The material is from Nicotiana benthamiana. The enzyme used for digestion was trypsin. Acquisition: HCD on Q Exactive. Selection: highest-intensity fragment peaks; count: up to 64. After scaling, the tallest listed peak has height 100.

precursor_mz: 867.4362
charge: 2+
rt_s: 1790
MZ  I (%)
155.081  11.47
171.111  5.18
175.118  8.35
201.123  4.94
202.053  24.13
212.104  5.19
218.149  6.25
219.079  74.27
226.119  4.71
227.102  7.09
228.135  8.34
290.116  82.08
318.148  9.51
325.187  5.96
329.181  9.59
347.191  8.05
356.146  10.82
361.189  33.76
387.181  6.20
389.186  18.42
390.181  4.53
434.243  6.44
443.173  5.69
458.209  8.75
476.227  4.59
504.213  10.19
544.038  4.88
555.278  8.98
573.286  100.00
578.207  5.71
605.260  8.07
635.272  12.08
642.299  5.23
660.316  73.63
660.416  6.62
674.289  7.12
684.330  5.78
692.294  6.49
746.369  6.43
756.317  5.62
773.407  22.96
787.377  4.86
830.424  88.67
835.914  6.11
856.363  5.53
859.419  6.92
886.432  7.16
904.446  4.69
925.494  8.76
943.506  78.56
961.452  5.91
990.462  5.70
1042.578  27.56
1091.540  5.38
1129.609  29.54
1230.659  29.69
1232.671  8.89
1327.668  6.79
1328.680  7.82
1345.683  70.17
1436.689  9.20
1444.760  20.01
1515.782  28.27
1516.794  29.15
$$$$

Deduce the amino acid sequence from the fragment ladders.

With a charge of 2+, the precursor at m/z 867.4362 amounts to 1732.858 Da as a neutral molecule.

y series, read from the C-terminus, beginning at water plus a proton (19.018):
y2 218.149: +199.131 = a mass that would fit A + K
y3 347.191: +129.042 = E
y4 476.227: +129.036 = E
y5 573.286: +97.059 = P
y6 660.316: +87.030 = S
y7 773.407: +113.091 = L/I
y8 830.424: +57.017 = G
y9 943.506: +113.082 = L/I
y10 1042.578: +99.072 = V
y11 1129.609: +87.031 = S
y12 1230.659: +101.050 = T
y13 1345.683: +115.024 = D
y14 1444.760: +99.077 = V
y15 1515.782: +71.022 = A
Difference between MH+ and the last y ion: 218.08 = a mass that would fit A + M(+15.99), or M + S

b series (read from the N-terminus; start 1.007, a proton):
b2 219.079: +218.072 = a mass that would fit A + M(+15.99), or M + S
b3 290.116: +71.037 = A
b4 389.186: +99.070 = V
b5 504.213: +115.027 = D
b6 605.260: +101.047 = T
b7 692.294: +87.034 = S
b9 904.446: +212.152 = a mass that would fit L/I + V
b10 961.452: +57.006 = G

Together the steps give (218.072 Da)AVDTSVLGLSPEE(199.131 Da), with each open stretch written as its mass. Any L could be I.

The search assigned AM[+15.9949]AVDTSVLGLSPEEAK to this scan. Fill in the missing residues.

AM[+15.9949] weighs 218.073, for the gap of 218.072.
AK weighs 199.132, for the gap of 199.131.
Whole peptide: calculated 1732.855 Da, measured 1732.858.

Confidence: 99%
Labelled peaks: 155.081 = b2-CH4SO; 171.111 = int. AV; 201.123 = y2-NH3; 218.149 = y2; 219.079 = b2; 226.119 = b3-CH4SO; 227.102 = int. PE; 290.116 = b3; 318.148 = int. M[+15.9949]AV; 325.187 = b4-CH4SO; 329.181 = y3-H2O; 347.191 = y3; 356.146 = int. PEE; 361.189 = a4; 389.186 = b4; 476.227 = y4; 504.213 = b5; 555.278 = y5-H2O; 573.286 = y5; 605.260 = b6; 642.299 = y6-H2O; 660.316 = y6; 674.289 = b7-H2O; 692.294 = b7; 773.407 = y7; 830.424 = y8; 886.432 = b9-H2O; 904.446 = b9; 925.494 = y9-H2O; 943.506 = y9; 961.452 = b10; 1042.578 = y10; 1129.609 = y11; 1230.659 = y12; 1327.668 = y13-H2O; 1328.680 = y13-H2O isotope; 1345.683 = y13; 1444.760 = y14; 1515.782 = y15; 1516.794 = y15 isotope